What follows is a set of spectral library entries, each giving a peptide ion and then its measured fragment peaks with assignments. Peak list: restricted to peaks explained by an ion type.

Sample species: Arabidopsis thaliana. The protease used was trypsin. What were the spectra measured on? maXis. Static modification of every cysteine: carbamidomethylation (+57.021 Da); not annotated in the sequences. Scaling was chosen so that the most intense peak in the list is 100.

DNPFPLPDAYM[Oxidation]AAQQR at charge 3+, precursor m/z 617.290
230.0750=28 (b2)
327.1300=30 (b3)
360.6767=17 (y6++)
431.2325=25 (y3)
474.1967=14 (b4)
502.2708=33 (y4)
551.7654=21 (y10-CH4SO++)
573.3094=100 (y5)
583.7657=51 (y10++)
684.3294=20 (b6)
720.3461=63 (y6)
883.4046=21 (y7)
890.4422=18 (y8-CH4SO)
954.4473=17 (y8)
1102.5253=20 (y10-CH4SO)
1166.5302=41 (y10)
Match confidence: firm

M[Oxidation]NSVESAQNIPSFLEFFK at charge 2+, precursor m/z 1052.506
262.0866=7 (b2)
430.1739=7 (b4-H2O)
441.2478=6 (y3)
448.1815=7 (b4)
570.2950=4 (y4)
577.2267=18 (b5)
683.3857=7 (y5)
735.2979=6 (b7)
917.4687=6 (y7)
960.3809=5 (b9-NH3)
997.5132=4 (y8-NH3)
1014.5275=100 (y8)
1044.0059=13 (precursor-NH3++)
1044.5048=21 (precursor-NH3++ isotope)
1072.4760=6 (b10-H2O)
1073.4674=11 (b10-NH3)
1090.4771=55 (b10)
1241.6594=23 (y10)
1369.7163=13 (y11)
1527.7760=12 (y13)
1656.8190=14 (y14)
Match confidence: firm

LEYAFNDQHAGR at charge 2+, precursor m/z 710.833
215.1374=12 (a2)
232.1435=13 (y2)
243.1357=43 (b2)
303.1771=20 (y3)
406.1951=20 (b3)
440.2363=17 (y4)
472.7200=23 (y8++)
477.2337=23 (b4)
568.2962=38 (y5)
589.7701=30 (y10++)
683.3209=25 (y6)
797.3652=69 (y7)
835.3689=12 (b7-H2O)
927.4026=16 (y8-NH3)
944.4333=100 (y8)
1015.4681=33 (y9)
1178.5292=48 (y10)
Match confidence: firm